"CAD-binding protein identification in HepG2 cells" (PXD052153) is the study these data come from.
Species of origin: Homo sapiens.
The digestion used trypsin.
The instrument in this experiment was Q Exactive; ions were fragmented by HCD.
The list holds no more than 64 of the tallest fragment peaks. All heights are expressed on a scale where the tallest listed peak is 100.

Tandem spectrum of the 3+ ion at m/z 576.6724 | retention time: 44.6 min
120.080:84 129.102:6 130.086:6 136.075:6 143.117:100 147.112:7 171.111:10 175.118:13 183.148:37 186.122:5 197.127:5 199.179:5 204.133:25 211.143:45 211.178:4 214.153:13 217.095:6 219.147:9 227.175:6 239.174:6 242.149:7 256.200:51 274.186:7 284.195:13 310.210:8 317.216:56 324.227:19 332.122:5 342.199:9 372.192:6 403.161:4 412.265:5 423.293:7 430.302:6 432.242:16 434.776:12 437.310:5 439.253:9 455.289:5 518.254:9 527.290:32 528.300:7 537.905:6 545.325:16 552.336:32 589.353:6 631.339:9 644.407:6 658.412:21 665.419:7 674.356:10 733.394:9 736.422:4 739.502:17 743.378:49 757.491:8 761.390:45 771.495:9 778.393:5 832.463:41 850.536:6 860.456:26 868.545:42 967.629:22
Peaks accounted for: 120.080 is immonium F; 183.148 is PL-CO internal; 186.122 is y1-H2O; 197.127 is VP internal; 199.179 is LI-CO internal; 204.133 is y1; 211.143 is PL internal; 227.175 is LI internal; 310.210 is VPL internal; 317.216 is y2; 324.227 is PLI internal; 342.199 is IID internal; 372.192 is b7-H2O 2+; 412.265 is b4; 423.293 is VPLI internal; 432.242 is y3; 434.776 is y7 2+; 437.310 is PLII internal; 527.290 is b5; 528.300 is y4-NH3; 545.325 is y4; 552.336 is PLIID internal; 658.412 is y5; 665.419 is PLIIDI internal; 674.356 is b6; 733.394 is a7; 743.378 is b7-H2O; 761.390 is b7; 771.495 is y6; 832.463 is a8; 850.536 is y7-H2O; 860.456 is b8; 868.545 is y7
First choice: RLAADFSVPLIIDIK(cam) (0.60)